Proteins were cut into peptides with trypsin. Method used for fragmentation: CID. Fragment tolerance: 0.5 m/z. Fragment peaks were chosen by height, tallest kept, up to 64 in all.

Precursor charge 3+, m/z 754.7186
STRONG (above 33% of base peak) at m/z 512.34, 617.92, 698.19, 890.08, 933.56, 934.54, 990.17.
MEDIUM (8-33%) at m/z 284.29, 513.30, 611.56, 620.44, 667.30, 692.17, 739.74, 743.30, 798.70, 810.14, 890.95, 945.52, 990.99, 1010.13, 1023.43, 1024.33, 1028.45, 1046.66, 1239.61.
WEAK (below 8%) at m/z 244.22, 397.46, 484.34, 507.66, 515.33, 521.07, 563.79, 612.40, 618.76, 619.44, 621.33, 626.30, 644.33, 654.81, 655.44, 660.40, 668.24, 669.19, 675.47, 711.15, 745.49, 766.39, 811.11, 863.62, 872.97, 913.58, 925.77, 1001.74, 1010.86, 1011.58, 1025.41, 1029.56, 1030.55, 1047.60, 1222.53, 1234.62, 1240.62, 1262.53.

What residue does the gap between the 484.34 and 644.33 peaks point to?
Observed 159.99, residue mass 160.03, matched to cysteine (C) with carbamidomethylation.

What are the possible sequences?
GLLLSC[+57.0215]IRDPNPC[+57.0215]VFFEPK
Confidence: 99%
Next best: none in contention

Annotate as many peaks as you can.
m/z 244.22: y2
m/z 284.29: b3
m/z 484.34: b5
m/z 512.34: y8^2+
m/z 611.56: b11-18^2+
m/z 617.92: y10^2+
m/z 620.44: b11^2+
m/z 626.30: b6-18
m/z 644.33: b6
m/z 667.30: y5
m/z 675.47: y11^2+
m/z 692.17: y17-18^3+
m/z 698.19: y17^3+
m/z 739.74: b13-18^2+
m/z 766.39: y6
m/z 798.70: b14^2+
m/z 810.14: y13^2+
m/z 890.08: y14^2+
m/z 913.58: b8
m/z 933.56: y15^2+
m/z 945.52: b16^2+
m/z 990.17: y16^2+
m/z 1010.13: b17^2+
m/z 1023.43: y8
m/z 1024.33: y8 M+1
m/z 1028.45: b9
m/z 1029.56: b9 M+1
m/z 1046.66: y17^2+
m/z 1234.62: y10
m/z 1239.61: b11
m/z 1240.62: b11 M+1